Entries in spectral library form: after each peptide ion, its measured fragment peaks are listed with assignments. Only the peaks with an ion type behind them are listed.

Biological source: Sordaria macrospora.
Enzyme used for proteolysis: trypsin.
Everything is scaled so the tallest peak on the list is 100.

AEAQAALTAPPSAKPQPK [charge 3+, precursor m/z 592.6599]
129.102(4%) y1-H2O
157.134(2%) int. AL-CO
169.097(2%) int. AP
173.092(14%) a2
183.077(3%) b2-H2O
185.128(2%) int. AL
200.103(9%) int. AQ
201.087(21%) b2
226.119(2%) int. PQ
244.165(7%) y2
268.166(5%) int. ALT-H2O
271.140(6%) int. AQA
272.123(6%) b3
286.176(3%) int. ALT
342.176(1%) int. AQAA
357.214(1%) int. AALT
382.173(2%) b4-H2O
400.182(2%) b4
426.748(5%) y8^2+
466.271(2%) y9-H2O^2+
469.278(9%) y4
471.221(3%) b5
481.277(7%) int. PPSAK
510.793(3%) y10^2+
561.318(3%) y11^2+
609.338(3%) y12-NH3^2+
617.858(2%) y12^2+
688.896(3%) y14^2+
755.436(3%) y7
852.490(19%) y8
949.548(100%) y9
1020.582(9%) y10
1121.631(9%) y11
1234.711(1%) y12
Reliability: confident, 99%

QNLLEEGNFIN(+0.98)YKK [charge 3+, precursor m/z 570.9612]
129.102(54%) y1-H2O
130.086(11%) y1-NH3
136.076(31%) imm Y
147.112(18%) y1
172.071(5%) int. GN
225.097(12%) b2-H2O
226.082(12%) b2-NH3
231.096(5%) int. EE-CO
241.081(9%) int. EE-H2O
243.107(12%) b2
259.092(6%) int. EE
275.207(19%) y2
277.153(8%) y4^2+
292.165(11%) int. YK
338.180(10%) b3-H2O
339.165(27%) b3-NH3
356.188(12%) b3
438.270(52%) y3
451.265(12%) b4-H2O
452.252(9%) b4-NH3
535.285(8%) y4-H2O
553.297(100%) y4
580.310(16%) b5-H2O
581.291(6%) b5-NH3
621.800(7%) y10^2+
666.381(38%) y5
709.345(8%) b6-H2O
766.367(12%) b7-H2O
813.445(23%) y6
880.419(27%) b8-H2O
881.393(7%) b8-NH3
967.477(9%) y8-NH3
984.511(19%) y8
1027.480(13%) b9-H2O
1113.556(16%) y9
Reliability: confident, 99%

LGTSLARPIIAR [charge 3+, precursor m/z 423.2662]
112.086(2%) imm R-NH3
143.117(6%) a2
158.092(2%) y1-NH3
159.076(2%) int. GT
171.112(11%) b2
173.128(3%) int. SL-CO
175.119(15%) y1
201.123(2%) int. SL
229.130(3%) y2-NH3
272.159(2%) b3
341.181(1%) b4-H2O
359.240(2%) y3
363.242(1%) y6^2+
498.818(30%) y9^2+
540.336(1%) y10-H2O^2+
549.342(34%) y10^2+
568.848(43%) y11-H2O^2+
577.853(100%) y11^2+
708.455(3%) y6-NH3
779.485(9%) y7-NH3
796.512(18%) y7
892.560(2%) y8-NH3
909.595(23%) y8
978.612(1%) y9-H2O
979.606(2%) y9-NH3
Reliability: confident, 99%